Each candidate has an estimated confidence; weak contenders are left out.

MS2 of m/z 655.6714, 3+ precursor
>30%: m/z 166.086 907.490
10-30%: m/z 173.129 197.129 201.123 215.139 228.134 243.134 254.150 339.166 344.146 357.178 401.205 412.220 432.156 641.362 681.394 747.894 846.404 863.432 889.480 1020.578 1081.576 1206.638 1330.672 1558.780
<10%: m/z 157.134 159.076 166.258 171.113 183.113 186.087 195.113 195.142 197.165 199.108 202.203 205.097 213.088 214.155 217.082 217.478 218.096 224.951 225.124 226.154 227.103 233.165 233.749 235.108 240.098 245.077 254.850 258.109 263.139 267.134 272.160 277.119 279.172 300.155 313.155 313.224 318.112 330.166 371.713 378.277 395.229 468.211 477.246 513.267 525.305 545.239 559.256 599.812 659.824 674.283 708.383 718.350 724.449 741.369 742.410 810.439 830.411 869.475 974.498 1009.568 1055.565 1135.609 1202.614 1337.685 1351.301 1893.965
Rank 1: ASIEINMADIPEGKTKTF
Chance of being right: 99%
Chemical formula: C86H141N21O29S
Monoisotopic mass: 1963.9925 Da
Error: -0.1 ppm
Explained intensity: 47%
Cleavages seen: 14 of 17
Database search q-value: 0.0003
Protein's organism: Caenorhabditis elegans
Neutral mass: 1963.992 Da
Order not shown by the fragments: I5-N6, G13-T15
Interpreted peaks:
- b2, 159.076
- y1, 166.086
- b3-H2O, 254.150
- y2, 267.134
- b3, 272.160
- internal ADI, 300.155
- internal MAD, 318.112
- internal SIE, 330.166
- internal EIN-H2O, 339.166
- internal EIN, 357.178
- y3, 395.229
- b4, 401.205
- internal PEGK, 412.220
- internal NMAD, 432.156
- internal PEGKT, 513.267
- internal PEGKTK, 641.362
- y6, 681.394
- b7-H2O, 741.369
- y7, 810.439
- b8, 830.411
- y8-H2O, 889.480
- y8, 907.490
- y9, 1020.578
- y10, 1135.609
- y11, 1206.638
- y12, 1337.685
- y17, 1893.965

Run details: The biological material was derived from Caenorhabditis elegans. The protein sample was treated with chymotrypsin for digestion.